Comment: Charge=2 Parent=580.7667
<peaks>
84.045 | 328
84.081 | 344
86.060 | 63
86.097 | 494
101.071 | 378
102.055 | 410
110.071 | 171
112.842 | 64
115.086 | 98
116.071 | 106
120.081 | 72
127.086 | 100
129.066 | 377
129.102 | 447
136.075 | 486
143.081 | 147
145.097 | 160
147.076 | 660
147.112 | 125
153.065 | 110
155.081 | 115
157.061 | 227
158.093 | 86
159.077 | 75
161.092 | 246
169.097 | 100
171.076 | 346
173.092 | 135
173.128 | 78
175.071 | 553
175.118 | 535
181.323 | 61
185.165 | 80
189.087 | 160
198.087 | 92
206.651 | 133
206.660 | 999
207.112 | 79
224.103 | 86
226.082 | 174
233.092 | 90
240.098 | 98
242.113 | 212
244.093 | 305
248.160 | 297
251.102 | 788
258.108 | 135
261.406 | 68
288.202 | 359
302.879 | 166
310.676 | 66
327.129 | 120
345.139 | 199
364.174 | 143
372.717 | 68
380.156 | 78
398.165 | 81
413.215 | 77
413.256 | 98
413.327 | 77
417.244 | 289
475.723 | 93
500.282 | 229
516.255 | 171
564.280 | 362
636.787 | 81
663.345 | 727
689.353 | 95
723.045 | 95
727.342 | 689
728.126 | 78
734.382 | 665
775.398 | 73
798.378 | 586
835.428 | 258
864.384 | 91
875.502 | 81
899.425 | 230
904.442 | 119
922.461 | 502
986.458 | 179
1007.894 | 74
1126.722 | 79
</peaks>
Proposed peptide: SSSTAYM[Oxidation]ELR [80%] / SSSTAYM[Oxidation]Q[Deamidated]LR [10%]
The fragments do not clearly separate these candidates.
Measured neutral mass: 1159.519 Da
Annotation (first sequence):
m/z 84.05: E-H2O immonium
m/z 86.10: L/I immonium
m/z 102.06: E immonium
m/z 136.08: Y immonium
m/z 147.08: a2
m/z 157.06: b2-H2O
m/z 158.09: y1-NH3
m/z 175.07: b2
m/z 175.12: y1
m/z 244.09: b3-H2O
m/z 288.20: y2
m/z 345.14: b4-H2O
m/z 364.17: y5^2+
m/z 417.24: y3
m/z 500.28: y4-CH4SO
m/z 564.28: y4
m/z 663.35: y5-CH4SO
m/z 727.34: y5
m/z 734.38: y6-CH4SO
m/z 798.38: y6
m/z 835.43: y7-CH4SO
m/z 899.43: y7
m/z 922.46: y8-CH4SO
m/z 986.46: y8

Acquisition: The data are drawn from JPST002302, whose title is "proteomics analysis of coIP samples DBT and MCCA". The sample was taken from Mus musculus. Experimental condition: treatment: IgG control pull-down. Peptides were produced with trypsin as the protease. Spectra were acquired by HCD fragmentation; the instrument was Q Exactive.